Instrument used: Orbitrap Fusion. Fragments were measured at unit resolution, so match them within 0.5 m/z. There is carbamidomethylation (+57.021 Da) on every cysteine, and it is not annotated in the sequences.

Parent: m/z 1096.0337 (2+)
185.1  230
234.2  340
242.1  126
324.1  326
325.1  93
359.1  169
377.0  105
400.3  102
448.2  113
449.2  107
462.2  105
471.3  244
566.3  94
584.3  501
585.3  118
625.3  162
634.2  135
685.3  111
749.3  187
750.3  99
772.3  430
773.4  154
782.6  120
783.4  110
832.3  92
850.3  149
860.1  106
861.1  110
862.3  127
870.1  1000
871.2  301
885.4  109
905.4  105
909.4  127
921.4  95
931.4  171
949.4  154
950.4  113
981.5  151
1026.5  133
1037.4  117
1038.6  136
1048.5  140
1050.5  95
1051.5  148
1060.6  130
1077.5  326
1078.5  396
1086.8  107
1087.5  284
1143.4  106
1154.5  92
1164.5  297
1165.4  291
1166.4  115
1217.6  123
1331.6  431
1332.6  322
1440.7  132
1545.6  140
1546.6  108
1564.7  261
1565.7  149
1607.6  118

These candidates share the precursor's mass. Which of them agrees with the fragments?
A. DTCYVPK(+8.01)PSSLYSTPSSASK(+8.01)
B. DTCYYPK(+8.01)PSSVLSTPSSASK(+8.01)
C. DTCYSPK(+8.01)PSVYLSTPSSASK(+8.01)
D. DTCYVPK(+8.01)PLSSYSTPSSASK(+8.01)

C
Matching b and y ions: 10 for A, 9 for B, 15 for C and 9 for D.

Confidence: 0.99
Annotation: 242.1 y2 | 359.1 b3-H2O | 377.0 b3 | 400.3 y4 | 566.3 y6-H2O | 584.3 y6 | 585.3 y6 iso1 | 685.3 y7 | 772.3 y8 | 773.4 y8 iso1 | 832.3 a7 | 860.1 b7 | 885.4 y9 | 1026.5 b9-H2O | 1038.6 y19^2 | 1048.5 y10 | 1143.4 b10 | 1217.6 y12-NH3 | 1331.6 y13 | 1332.6 y13 iso1 | 1564.7 y15 | 1565.7 y15 iso1 | 1607.6 b14